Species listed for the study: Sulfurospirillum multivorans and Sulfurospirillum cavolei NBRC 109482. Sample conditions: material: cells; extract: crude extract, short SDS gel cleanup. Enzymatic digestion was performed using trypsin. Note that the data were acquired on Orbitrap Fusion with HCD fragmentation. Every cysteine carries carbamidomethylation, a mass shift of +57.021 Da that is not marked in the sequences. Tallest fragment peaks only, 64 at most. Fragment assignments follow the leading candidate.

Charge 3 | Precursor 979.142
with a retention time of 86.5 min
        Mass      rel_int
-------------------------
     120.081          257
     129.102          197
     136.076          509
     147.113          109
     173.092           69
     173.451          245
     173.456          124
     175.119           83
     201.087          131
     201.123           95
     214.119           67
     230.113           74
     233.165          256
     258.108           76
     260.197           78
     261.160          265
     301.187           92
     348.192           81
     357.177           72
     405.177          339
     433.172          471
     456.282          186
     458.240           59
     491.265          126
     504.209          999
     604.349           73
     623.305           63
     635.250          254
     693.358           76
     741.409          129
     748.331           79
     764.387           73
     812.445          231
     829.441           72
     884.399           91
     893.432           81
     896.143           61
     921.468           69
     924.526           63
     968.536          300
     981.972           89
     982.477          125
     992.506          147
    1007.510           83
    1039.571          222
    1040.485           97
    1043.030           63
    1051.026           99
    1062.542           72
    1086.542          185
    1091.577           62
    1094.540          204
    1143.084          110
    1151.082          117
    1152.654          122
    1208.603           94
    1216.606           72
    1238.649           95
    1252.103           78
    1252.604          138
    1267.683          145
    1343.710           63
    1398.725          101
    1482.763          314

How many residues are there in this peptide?
A total of 28 residues.

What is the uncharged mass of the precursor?
2934.404 Da, calculated as (m/z − 1.00728) × 3.

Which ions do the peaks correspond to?
* 504.209 = b5
* 136.076 = imm. Y
* 433.172 = b4
* 405.177 = a4
* 968.536 = y9
* 635.250 = b6
* 812.445 = y7
* 1039.571 = y10
* 1094.540 = y21²⁺
* 129.102 = y1-H2O
* 1267.683 = y12
* 741.409 = y6
* 491.265 = y4
* 1152.654 = y11
* 1151.082 = y22²⁺
* 147.113 = y1
* 1051.026 = y20²⁺
* 201.123 = int(LS)
* 1007.510 = y19²⁺
* 748.331 = b7
* 260.197 = y2
* 258.108 = int(QE)
* 230.113 = int(QE-CO)
* 604.349 = y5
* 357.177 = int(VQE)
* 1062.542 = y21-CH4SO²⁺
* 1216.606 = y23²⁺
* 458.240 = int(LCAI)

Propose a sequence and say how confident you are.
{"[-17.0265]-QTGYAMLSSGSVQEVM[+15.9949]DLAGVAHLCAIK": 0.99}

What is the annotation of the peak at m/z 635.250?
Peak m/z 635.250 -> b6: the first 6 residues (QTGYAM), charge 1+.

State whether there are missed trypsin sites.
Missed cleavages: none.

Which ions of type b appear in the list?
b4, b5, b6 and b7.

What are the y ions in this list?
y1, y2, y4, y5, y6, y7, y9, y10, y11, y12, y19, y20, y21, y22 and y23.